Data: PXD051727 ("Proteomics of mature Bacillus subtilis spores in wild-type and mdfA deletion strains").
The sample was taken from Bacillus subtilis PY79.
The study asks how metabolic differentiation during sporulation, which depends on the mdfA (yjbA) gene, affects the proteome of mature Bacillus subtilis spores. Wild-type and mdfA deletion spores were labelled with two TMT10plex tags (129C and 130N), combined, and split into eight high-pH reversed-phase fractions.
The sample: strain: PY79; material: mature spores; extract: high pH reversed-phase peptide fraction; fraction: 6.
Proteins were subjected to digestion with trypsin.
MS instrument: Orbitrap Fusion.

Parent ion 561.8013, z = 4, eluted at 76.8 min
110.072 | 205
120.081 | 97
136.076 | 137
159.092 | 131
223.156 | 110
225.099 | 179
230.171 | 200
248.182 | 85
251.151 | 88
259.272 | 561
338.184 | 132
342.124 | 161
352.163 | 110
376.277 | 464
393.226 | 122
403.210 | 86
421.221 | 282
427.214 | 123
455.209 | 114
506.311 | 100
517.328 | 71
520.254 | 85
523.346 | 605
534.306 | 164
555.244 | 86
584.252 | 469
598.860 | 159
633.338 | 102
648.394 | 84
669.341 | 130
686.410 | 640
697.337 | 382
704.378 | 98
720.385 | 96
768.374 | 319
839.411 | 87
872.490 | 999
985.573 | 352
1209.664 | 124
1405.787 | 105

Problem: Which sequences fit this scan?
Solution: M[+15.9949]GHIELAAPVSHIWYFK[+229.1629] (0.98)

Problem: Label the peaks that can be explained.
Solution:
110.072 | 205 [imm(H)]
120.081 | 97 [imm(F)]
136.076 | 137 [imm(Y)]
159.092 | 131 [imm(W)]
223.156 | 110 [internal HI-CO]
225.099 | 179 [internal SH]
230.171 | 200 [intact tag]
248.182 | 85 [unassigned]
251.151 | 88 [internal HI]
259.272 | 561 [unassigned]
338.184 | 132 [internal SHI]
342.124 | 161 [b3]
352.163 | 110 [unassigned]
376.277 | 464 [y1]
393.226 | 122 [unassigned]
403.210 | 86 [unassigned]
421.221 | 282 [internal PVSH]
427.214 | 123 [a4]
455.209 | 114 [b4]
506.311 | 100 [unassigned]
517.328 | 71 [unassigned]
520.254 | 85 [b5-CH4SO]
523.346 | 605 [y2]
534.306 | 164 [internal PVSHI]
555.244 | 86 [unassigned]
584.252 | 469 [b5]
598.860 | 159 [unassigned]
633.338 | 102 [b6-CH4SO]
648.394 | 84 [unassigned]
669.341 | 130 [a6]
686.410 | 640 [y3]
697.337 | 382 [b6]
704.378 | 98 [b7-CH4SO]
720.385 | 96 [internal PVSHIW]
768.374 | 319 [b7]
839.411 | 87 [b8]
872.490 | 999 [y4]
985.573 | 352 [y5]
1209.664 | 124 [y7]
1405.787 | 105 [y9]

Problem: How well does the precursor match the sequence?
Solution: The computed m/z is 561.8014; the error is therefore -0.1 ppm.

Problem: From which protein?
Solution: DNA-directed RNA polymerase subunit beta' (rpoC, P37871), residues 92 to 108.

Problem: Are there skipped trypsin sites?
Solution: Zero.

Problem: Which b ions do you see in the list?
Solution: b3, b4, b5, b6, b7 and b8.